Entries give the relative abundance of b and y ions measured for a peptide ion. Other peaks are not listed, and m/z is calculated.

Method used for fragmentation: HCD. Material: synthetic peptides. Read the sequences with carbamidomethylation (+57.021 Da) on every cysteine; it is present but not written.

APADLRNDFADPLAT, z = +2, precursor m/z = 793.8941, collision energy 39
120.066	180	y1
169.097	350	b2
191.103	130	y2
240.134	80	b3
304.187	20	y3
355.161	140	b4
401.239	110	y4
427.212	150	b8 2+
468.245	50	b5
500.746	150	b9 2+
593.778	200	b11 2+
624.346	70	b6
738.389	30	b7
853.416	350	b8
1000.485	200	b9
1071.522	120	b10
1186.549	999	b11
1283.601	10	b12

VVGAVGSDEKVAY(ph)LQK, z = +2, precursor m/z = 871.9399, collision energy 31
147.113	180	y1
199.144	270	b2
256.166	529	b3
275.171	150	y2
327.203	929	b4
388.255	210	y3
426.271	140	b5
483.293	30	b6
529.768	10	y8 2+
587.281	30	y9 2+
630.797	40	y10 2+
631.285	240	y4
659.308	360	y11 2+
678.316	120	b13 2+
685.352	70	b8
702.322	350	y5
708.842	380	y12 2+
744.361	200	y13 2+
772.871	999	y14 2+
798.887	10	b15 2+
801.391	260	y6
814.394	50	b9
822.406	370	y15 2+
929.486	150	y7
942.489	50	b10
1041.557	130	b11
1058.528	180	y8
1112.595	100	b12
1173.555	130	y9
1260.587	190	y10
1317.609	779	y11
1355.624	90	b13
1416.677	230	y12
1468.708	70	b14
1487.714	10	y13
1544.736	170	y14
1596.767	30	b15

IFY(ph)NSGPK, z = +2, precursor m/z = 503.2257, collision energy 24
244.166	30	y2
261.160	240	b2
301.187	30	y3
388.219	20	y4
446.684	519	y7 2+
502.262	80	y5
504.189	40	b3
745.292	999	y6
762.286	10	b6
892.360	939	y7

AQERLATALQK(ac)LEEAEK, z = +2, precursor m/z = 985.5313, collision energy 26
147.113	250	y1
276.155	420	y2
347.193	739	y3
476.235	809	y4
605.278	579	y5
626.854	999	b11 2+
669.368	260	b6
718.362	270	y6
747.917	260	b13 2+
821.462	579	y14 2+
841.453	400	b8
847.957	220	b15 2+
888.467	490	y7
912.479	719	b16 2+
954.537	789	b9
1016.526	180	y8
1082.595	639	b10
1129.610	440	y9
1252.701	470	b11
1301.695	150	y11
1365.785	549	b12
1494.828	779	b13
1623.870	480	b14
1694.907	220	b15

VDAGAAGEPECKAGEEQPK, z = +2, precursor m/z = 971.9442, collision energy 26
244.166	230	y2
372.224	60	y3
414.198	70	b5
485.235	80	b6
501.267	70	y4
636.798	110	y11 2+
671.299	230	b8
687.331	40	y6
701.319	50	y12 2+
729.830	200	y13 2+
758.368	110	y7
765.349	270	y14 2+
800.867	110	y15 2+
829.378	150	y16 2+
864.896	929	y17 2+
922.410	120	y18 2+
1046.494	60	y9
1272.589	999	y11
1401.631	90	y12
1442.622	70	b15
1458.653	360	y13
1529.690	150	y14
1571.664	50	b16
1600.727	40	y15
1699.723	220	b17

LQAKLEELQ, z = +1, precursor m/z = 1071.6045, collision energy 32
147.076	80	y1
242.150	999	b2
260.160	70	y2
313.187	669	b3
441.282	370	b4
554.366	929	b5
683.409	619	b6
759.425	260	y6
812.451	709	b7
830.462	300	y7
925.535	579	b8
958.520	50	y8